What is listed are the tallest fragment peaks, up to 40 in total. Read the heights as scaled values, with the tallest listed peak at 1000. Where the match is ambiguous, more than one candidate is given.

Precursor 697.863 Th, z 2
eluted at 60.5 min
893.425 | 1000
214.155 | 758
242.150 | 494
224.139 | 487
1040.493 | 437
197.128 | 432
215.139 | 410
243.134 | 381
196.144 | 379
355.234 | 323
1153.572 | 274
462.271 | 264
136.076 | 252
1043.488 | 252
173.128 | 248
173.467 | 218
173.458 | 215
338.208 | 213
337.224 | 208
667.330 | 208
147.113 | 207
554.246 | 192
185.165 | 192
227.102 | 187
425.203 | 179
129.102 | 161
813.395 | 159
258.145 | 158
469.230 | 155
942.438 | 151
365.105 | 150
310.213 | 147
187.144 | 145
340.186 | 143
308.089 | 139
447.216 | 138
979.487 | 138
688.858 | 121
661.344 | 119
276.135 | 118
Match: QLIFPEIEYDK
Posterior probability: 75%
Next best: QIIFPEIEYDK (25%)
Leucine and isoleucine cannot be told apart here.
Peak labels, taking the likeliest candidate: 129.102 -> y_1-H2O, 136.076 -> imm. Y, 147.113 -> y_1, 214.155 -> a_2, 215.139 -> int EI-CO, 224.139 -> b_2-H2O, 227.102 -> int PE, 242.150 -> b_2, 243.134 -> int EI, 337.224 -> b_3-H2O, 338.208 -> b_3-NH3, 340.186 -> int PEI, 355.234 -> b_3, 425.203 -> y_3, 447.216 -> y_7(2+), 469.230 -> int PEIE, 554.246 -> y_4, 667.330 -> y_5, 688.858 -> precursor-H2O(2+), 893.425 -> y_7, 1040.493 -> y_8, 1153.572 -> y_9

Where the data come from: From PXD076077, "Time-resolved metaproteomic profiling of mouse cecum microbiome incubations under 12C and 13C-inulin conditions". Mouse cecal microbial communities were incubated anaerobically in diluted medium with inulin, either unlabeled or uniformly 13C-labeled, to trace substrate assimilation into proteins by proteomic stable isotope probing. Samples were taken over a 24-hour time course (0–24 h) with biological replicates and analysed by label-free metaproteomics. Cecal microbial cells incubated anaerobically at 37 °C in 10-fold diluted Gifu medium with 4 g/l inulin or U-13C-inulin; proteins trypsin-digested; label-free DDA LC-MS/MS on Orbitrap Fusion. The proteins were cleaved with trypsin. Mass spectrometer Orbitrap Fusion, fragmentation HCD.